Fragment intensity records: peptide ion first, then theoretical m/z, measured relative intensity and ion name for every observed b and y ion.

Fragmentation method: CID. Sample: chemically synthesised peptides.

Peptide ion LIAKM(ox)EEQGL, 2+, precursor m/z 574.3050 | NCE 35
(189.123, 7%) [y2] | (227.175, 32%) [b2] | (298.213, 8%) [b3] | (317.182, 10%) [y3] | (416.218, 3%) [b7++] | (426.307, 7%) [b4] | (446.225, 4%) [y4] | (461.221, 11%) [y8++] | (480.247, 42%) [b8++] | (508.758, 52%) [b9++]
(517.763, 18%) [y9++] | (702.385, 16%) [b6] | (722.303, 7%) [y6] | (831.428, 33%) [b7] | (850.398, 16%) [y7] | (921.435, 100%) [y8] | (959.487, 27%) [b8] | (1016.508, 6%) [b9] | (1034.519, 1%) [y9]

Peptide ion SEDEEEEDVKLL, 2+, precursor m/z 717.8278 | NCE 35
(217.082, 3%) [b2] | (245.186, 25%) [y2] | (332.109, 3%) [b3] | (358.713, 2%) [y6++] | (373.281, 54%) [y3] | (461.151, 5%) [b4] | (472.349, 22%) [y4] | (487.756, 2%) [y8++] | (552.277, 2%) [y9++] | (587.376, 31%) [y5]
(590.194, 6%) [b5] | (595.738, 41%) [b10++] | (609.790, 4%) [y10++] | (652.280, 100%) [b11++] | (674.312, 5%) [y11++] | (845.461, 16%) [y7] | (848.279, 10%) [b7] | (963.306, 19%) [b8] | (974.504, 13%) [y8] | (1062.375, 89%) [b9]
(1103.547, 6%) [y9] | (1190.469, 63%) [b10] | (1218.574, 16%) [y10] | (1303.554, 13%) [b11]

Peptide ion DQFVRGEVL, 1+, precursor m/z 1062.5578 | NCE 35
(391.161, 2%) [b3] | (573.336, 2%) [y5] | (646.331, 8%) [b5] | (672.404, 2%) [y6] | (703.352, 2%) [b6] | (819.472, 2%) [y7] | (832.395, 15%) [b7] | (931.463, 12%) [b8] | (947.531, 100%) [y8]

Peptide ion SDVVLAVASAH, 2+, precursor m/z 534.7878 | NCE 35
(156.077, 4%) [y1] | (203.066, 4%) [b2] | (227.114, 10%) [y2] | (278.148, 1%) [y6++] | (302.135, 29%) [b3] | (314.146, 89%) [y3] | (384.224, 3%) [y8++] | (385.183, 65%) [y4] | (401.203, 35%) [b4] | (433.758, 8%) [y9++]
(484.251, 65%) [y5] | (491.272, 6%) [y10++] | (514.287, 55%) [b5] | (555.289, 80%) [y6] | (585.324, 50%) [b6] | (668.373, 82%) [y7] | (684.393, 60%) [b7] | (755.430, 100%) [b8] | (767.441, 44%) [y8] | (842.462, 18%) [b9]
(866.509, 11%) [y9] | (913.499, 2%) [b10]

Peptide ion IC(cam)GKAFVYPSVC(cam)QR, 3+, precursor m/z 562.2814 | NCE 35
(274.122, 5%) [b2] | (303.178, 2%) [y2] | (373.684, 100%) [y6++] | (388.710, 6%) [b7++] | (455.216, 27%) [y7++] | (459.238, 2%) [b4] | (463.208, 12%) [y3] | (470.241, 50%) [b8++] | (504.750, 3%) [y8++] | (518.768, 8%) [b9++]
(611.818, 3%) [b11++] | (649.309, 19%) [y5] | (677.344, 3%) [b6] | (706.361, 13%) [y12++] | (746.361, 81%) [y6] | (776.412, 24%) [b7] | (786.377, 14%) [y13++] | (909.425, 4%) [y7] | (939.476, 43%) [b8]

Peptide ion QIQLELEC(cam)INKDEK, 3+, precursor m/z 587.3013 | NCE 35
(196.095, 2%) [y3++] | (242.150, 4%) [b2] | (276.155, 37%) [y2] | (453.721, 15%) [y7++] | (518.242, 13%) [y8++] | (519.277, 2%) [y4] | (574.784, 44%) [y9++] | (633.320, 4%) [y5] | (639.306, 90%) [y10++] | (695.848, 100%) [y11++]
(725.419, 4%) [b6] | (742.874, 19%) [b12++] | (759.877, 65%) [y12++] | (807.396, 4%) [b13++] | (816.419, 4%) [y13++] | (906.435, 2%) [y7]

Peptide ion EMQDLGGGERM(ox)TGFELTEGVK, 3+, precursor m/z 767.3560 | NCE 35
(303.203, 1%) [y3] | (432.245, 2%) [y4] | (490.258, 1%) [y9++] | (504.176, 2%) [b4] | (533.293, 4%) [y5] | (540.782, 1%) [y10++] | (614.300, 2%) [y11++] | (617.260, 5%) [b5] | (646.377, 6%) [y6] | (661.279, 3%) [b12++]
(674.281, 5%) [b6] | (689.790, 2%) [b13++] | (692.350, 9%) [y12++] | (731.303, 3%) [b7] | (756.872, 8%) [y13++] | (775.420, 7%) [y7] | (785.383, 8%) [y14++] | (813.893, 23%) [y15++] | (827.845, 2%) [b15++] | (842.404, 100%) [y16++]
(884.387, 2%) [b16++] | (898.946, 16%) [y17++] | (922.488, 6%) [y8] | (934.911, 2%) [b17++] | (956.459, 24%) [y18++] | (979.509, 9%) [y9] | (1020.489, 17%) [y19++] | (1077.478, 4%) [b20++] | (1080.557, 3%) [y10] | (1086.009, 1%) [y20++]

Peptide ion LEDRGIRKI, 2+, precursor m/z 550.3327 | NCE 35
(243.134, 2%) [b2] | (260.197, 2%) [y2] | (371.756, 45%) [y6++] | (416.298, 2%) [y3] | (420.738, 19%) [b7++] | (429.269, 100%) [y7++] | (484.785, 81%) [b8++] | (493.791, 60%) [y8++] | (514.262, 4%) [b4] | (529.382, 2%) [y4]
(586.404, 8%) [y5] | (684.367, 2%) [b6] | (840.469, 4%) [b7]

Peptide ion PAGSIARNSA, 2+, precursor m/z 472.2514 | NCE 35
(169.097, 23%) [b2] | (177.087, 1%) [y2] | (226.119, 14%) [b3] | (291.130, 1%) [y3] | (313.151, 15%) [b4] | (327.190, 2%) [b7++] | (384.212, 9%) [b8++] | (423.725, 2%) [y9++] | (426.235, 12%) [b5] | (427.728, 34%) [b9++]
(447.231, 14%) [y4] | (497.272, 4%) [b6] | (518.268, 63%) [y5] | (631.352, 29%) [y6] | (653.373, 6%) [b7] | (718.384, 13%) [y7] | (767.416, 3%) [b8] | (775.406, 100%) [y8] | (846.443, 29%) [y9]

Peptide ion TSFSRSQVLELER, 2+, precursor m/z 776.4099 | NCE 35
(304.162, 4%) [y2] | (417.246, 29%) [y3] | (423.187, 1%) [b4] | (443.753, 2%) [y7++] | (447.227, 2%) [b8++] | (487.269, 2%) [y8++] | (546.288, 10%) [y4] | (565.320, 5%) [y9++] | (568.291, 2%) [b10++] | (579.289, 11%) [b5]
(608.836, 2%) [y10++] | (624.833, 1%) [b11++] | (659.372, 18%) [y5] | (666.321, 7%) [b6] | (682.370, 2%) [y11++] | (689.354, 1%) [b12++] | (725.886, 6%) [y12++] | (758.441, 100%) [y6] | (794.379, 9%) [b7] | (886.499, 7%) [y7]
(893.448, 17%) [b8] | (973.531, 42%) [y8] | (1006.532, 20%) [b9] | (1135.574, 35%) [b10] | (1248.658, 8%) [b11] | (1377.701, 33%) [b12]

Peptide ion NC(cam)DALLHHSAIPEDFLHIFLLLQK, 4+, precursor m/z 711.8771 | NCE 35
(275.081, 6%) [b2] | (388.255, 3%) [y3] | (390.108, 2%) [b3] | (461.145, 2%) [b4] | (481.219, 3%) [b8++] | (501.340, 4%) [y4] | (506.321, 11%) [y8++] | (524.735, 5%) [b9++] | (525.240, 1%) [b14+++] | (538.308, 9%) [y13+++]
(560.254, 11%) [b10++] | (562.863, 1%) [y9++] | (574.229, 4%) [b5] | (576.003, 2%) [y14+++] | (599.682, 4%) [y15+++] | (614.424, 3%) [y5] | (616.796, 21%) [b11++] | (628.693, 1%) [y16+++] | (636.397, 18%) [y10++] | (657.644, 7%) [b17+++]
(674.379, 13%) [y17+++] | (687.313, 3%) [b6] | (693.911, 14%) [y11++] | (695.339, 13%) [b18+++] | (720.065, 2%) [y18+++] | (729.843, 2%) [b13++] | (744.362, 5%) [b19+++] | (757.760, 16%) [y19+++] | (758.432, 1%) [y12++] | (761.492, 15%) [y6]
(782.056, 9%) [b20+++] | (787.357, 12%) [b14++] | (795.454, 8%) [y20+++] | (806.958, 57%) [y13++] | (819.134, 28%) [y21+++] | (824.372, 3%) [b7] | (857.446, 100%) [b22+++] | (860.891, 6%) [b15++] | (863.501, 8%) [y14++] | (874.576, 12%) [y7]
(899.019, 4%) [y15++] | (900.132, 2%) [b23+++] | (910.819, 2%) [y23+++] | (917.433, 9%) [b16++] | (942.535, 9%) [y16++] | (961.431, 1%) [b8] | (1011.065, 4%) [y17++] | (1011.635, 11%) [y8] | (1116.039, 1%) [b19++] | (1172.581, 3%) [b20++]
(1229.123, 4%) [b21++] | (1232.584, 3%) [b11]

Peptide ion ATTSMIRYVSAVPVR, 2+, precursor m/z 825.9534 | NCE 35
(274.187, 2%) [y2] | (371.240, 26%) [y3] | (470.309, 10%) [y4] | (492.212, 2%) [b5] | (512.268, 2%) [b9++] | (523.809, 2%) [y9++] | (541.346, 12%) [y5] | (580.351, 6%) [y10++] | (591.303, 1%) [b11++] | (605.296, 1%) [b6]
(628.378, 36%) [y6] | (645.871, 8%) [y11++] | (689.387, 9%) [y12++] | (727.446, 29%) [y7] | (738.898, 1%) [b14++] | (739.911, 11%) [y13++] | (761.397, 22%) [b7] | (790.435, 7%) [y14++] | (890.509, 52%) [y8] | (924.461, 4%) [b8]
(1023.529, 6%) [b9] | (1046.611, 2%) [y9] | (1110.561, 5%) [b10] | (1159.695, 1%) [y10] | (1181.598, 22%) [b11] | (1280.667, 100%) [b12] | (1377.767, 2%) [y12] | (1476.788, 45%) [b14] | (1478.815, 2%) [y13]

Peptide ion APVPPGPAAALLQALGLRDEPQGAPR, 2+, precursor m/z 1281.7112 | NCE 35
(400.230, 3%) [y4] | (625.342, 86%) [y6] | (754.384, 86%) [y7] | (758.420, 3%) [b9] | (829.457, 1%) [b10] | (867.487, 1%) [y16++] | (869.411, 13%) [y8] | (903.005, 3%) [y17++] | (938.524, 3%) [y18++] | (942.541, 3%) [b11]
(974.042, 1%) [y19++] | (1022.569, 6%) [y20++] | (1025.512, 3%) [y9] | (1051.079, 25%) [y21++] | (1055.625, 4%) [b12] | (1099.606, 10%) [y22++] | (1110.610, 3%) [b23++] | (1138.596, 14%) [y10] | (1146.129, 3%) [b24++] | (1148.132, 95%) [y23++]
(1183.683, 3%) [b13] | (1194.655, 3%) [b25++] | (1195.618, 5%) [y11] | (1197.666, 73%) [y24++] | (1246.193, 9%) [y25++] | (1254.720, 4%) [b14] | (1308.702, 3%) [y12] | (1367.805, 3%) [b15] | (1379.739, 4%) [y13] | (1507.798, 3%) [y14]
(1537.910, 1%) [b17] | (1620.882, 3%) [y15] | (1694.011, 8%) [b18] | (1733.966, 1%) [y16] | (1805.003, 3%) [y17] | (1809.038, 100%) [b19] | (1876.040, 1%) [y18] | (1938.081, 37%) [b20]